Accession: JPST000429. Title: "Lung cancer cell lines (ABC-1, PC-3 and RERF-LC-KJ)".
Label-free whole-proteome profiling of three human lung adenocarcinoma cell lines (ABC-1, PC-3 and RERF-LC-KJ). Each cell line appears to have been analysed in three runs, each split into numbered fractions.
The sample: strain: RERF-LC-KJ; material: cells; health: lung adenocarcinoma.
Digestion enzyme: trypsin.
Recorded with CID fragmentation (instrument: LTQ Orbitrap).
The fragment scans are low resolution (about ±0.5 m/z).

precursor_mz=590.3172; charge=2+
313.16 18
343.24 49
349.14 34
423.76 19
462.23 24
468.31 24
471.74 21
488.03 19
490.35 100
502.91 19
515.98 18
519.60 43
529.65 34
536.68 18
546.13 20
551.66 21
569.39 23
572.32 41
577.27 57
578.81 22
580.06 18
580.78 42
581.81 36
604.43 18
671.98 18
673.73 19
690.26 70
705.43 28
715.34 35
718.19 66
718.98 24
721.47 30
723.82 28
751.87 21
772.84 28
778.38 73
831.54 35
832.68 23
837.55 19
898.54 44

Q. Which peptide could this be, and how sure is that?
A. {"YGQLDIFPAR": "98%"}

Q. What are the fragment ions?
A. 490.35 = y4, 690.26 = b6, 718.19 = y6, 577.27 = b5, 343.24 = y3, 831.54 = y7, 349.14 = b3, 462.23 = b4, 832.68 = y7 13C, 837.55 = b7

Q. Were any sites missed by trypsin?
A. Missed cleavages: none.

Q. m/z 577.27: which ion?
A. The ion b5 gives the peak at m/z 577.27; it corresponds to the first 5 residues (YGQLD), charge 1+.

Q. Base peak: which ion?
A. Ion y4 is the peak at m/z 490.35: the last 4 residues (FPAR), charge 1+.